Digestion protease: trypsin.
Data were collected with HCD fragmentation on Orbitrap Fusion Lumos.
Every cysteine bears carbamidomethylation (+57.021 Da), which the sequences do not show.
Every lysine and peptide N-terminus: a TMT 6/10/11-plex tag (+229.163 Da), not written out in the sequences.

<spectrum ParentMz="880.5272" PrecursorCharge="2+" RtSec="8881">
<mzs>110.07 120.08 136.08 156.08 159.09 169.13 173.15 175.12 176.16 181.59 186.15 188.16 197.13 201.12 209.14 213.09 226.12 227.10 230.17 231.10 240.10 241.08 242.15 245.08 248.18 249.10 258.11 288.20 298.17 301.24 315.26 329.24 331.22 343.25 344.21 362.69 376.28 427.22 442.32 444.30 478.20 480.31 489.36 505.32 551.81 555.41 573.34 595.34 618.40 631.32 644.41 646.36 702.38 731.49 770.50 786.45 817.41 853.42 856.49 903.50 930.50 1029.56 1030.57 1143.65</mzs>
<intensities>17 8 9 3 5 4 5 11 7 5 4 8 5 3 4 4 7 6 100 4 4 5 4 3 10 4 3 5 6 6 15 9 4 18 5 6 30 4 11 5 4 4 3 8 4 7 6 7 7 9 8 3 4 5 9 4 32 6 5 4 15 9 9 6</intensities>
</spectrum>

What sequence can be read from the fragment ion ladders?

A precursor at m/z 880.5272 with charge 2+ means a neutral mass of 1759.040 Da.

y series read C-terminus first; origin at water plus a proton (19.018):
y1 376.28: +357.26 = K(+229.16)
y2 505.32: +129.04 = E
y3 618.40: +113.08 = L/I
y4 731.49: +113.09 = L/I
From the last y ion up to MH+: 1028.56 = unidentified residues

Here is the b series, read from the N-terminus and starting from a proton (1.007):
b1 343.25: +342.24 = L/I with the terminal +229.16
b2 444.30: +101.05 = T
b3 573.34: +129.04 = E
b4 702.38: +129.04 = E
b5 817.41: +115.03 = D
b6 930.50: +113.09 = L/I
b7 1029.56: +99.06 = V

The matching peptide is LTEEDLVLLEK; 1759.038 Da is its calculated mass. Caveat: nothing in these steps tells L from I.

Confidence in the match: 99%
Matched peaks:
230.17 → cleaved tag
315.26 → a1
343.25 → b1
376.28 → y1
444.30 → b2
505.32 → y2
573.34 → b3
618.40 → y3
702.38 → b4
731.49 → y4
817.41 → b5
930.50 → b6
1029.56 → b7
1030.57 → b7 iso1